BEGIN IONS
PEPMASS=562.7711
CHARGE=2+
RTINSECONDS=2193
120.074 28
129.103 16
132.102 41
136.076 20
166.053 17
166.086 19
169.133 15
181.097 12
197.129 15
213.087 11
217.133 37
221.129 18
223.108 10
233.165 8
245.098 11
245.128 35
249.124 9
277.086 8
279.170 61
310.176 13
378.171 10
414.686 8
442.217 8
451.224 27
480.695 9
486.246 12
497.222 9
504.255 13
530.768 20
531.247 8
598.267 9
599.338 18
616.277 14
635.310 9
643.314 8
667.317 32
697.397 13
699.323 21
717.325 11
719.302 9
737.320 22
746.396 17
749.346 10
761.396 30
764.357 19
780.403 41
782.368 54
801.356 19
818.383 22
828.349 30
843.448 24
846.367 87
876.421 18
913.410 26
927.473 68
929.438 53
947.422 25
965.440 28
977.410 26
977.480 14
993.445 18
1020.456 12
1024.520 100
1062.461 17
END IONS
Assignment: M[Oxidation]PNKETEFL (confidence 0.99)
Mass error: +5.1 ppm | Protein: Evolutionarily conserved signaling intermediate in Toll pathway, mitochondrial (ECSIT, Q9BQ95) | Location: 174-182 | Measured neutral mass: 1123.528 Da
Peak assignments:
mz,ion
846.367,b7+
279.170,y2+
782.368,b7-CH4SO+
929.438,b8-CH4SO+
132.102,y1+
828.349,b7-H2O+
965.440,a8+
530.768,precursor-CH4SO++
993.445,b8+
616.277,b5+
181.097,b2-CH4SO+
245.098,b2+
717.325,b6+
598.267,b5-H2O+
497.222,b8++
414.686,b7-H2O++
Probable second peptide in the scan: VPFIYGHKY, 2+, precursor 562.30. Ions: b2+ 197.129, y2+ 310.176, y4+ 504.255, y5+ 667.317, y6+ 780.403, y7+ 927.473, y8+ 1024.520

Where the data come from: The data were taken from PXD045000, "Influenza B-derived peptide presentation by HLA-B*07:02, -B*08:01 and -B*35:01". Material from Homo sapiens was analysed. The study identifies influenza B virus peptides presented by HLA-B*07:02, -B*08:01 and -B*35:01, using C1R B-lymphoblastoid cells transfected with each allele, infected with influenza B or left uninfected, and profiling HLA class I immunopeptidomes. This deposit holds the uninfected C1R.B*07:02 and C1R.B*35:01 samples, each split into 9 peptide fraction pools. Peptides analyzed as is, no protease digest. Spectra from Q Exactive.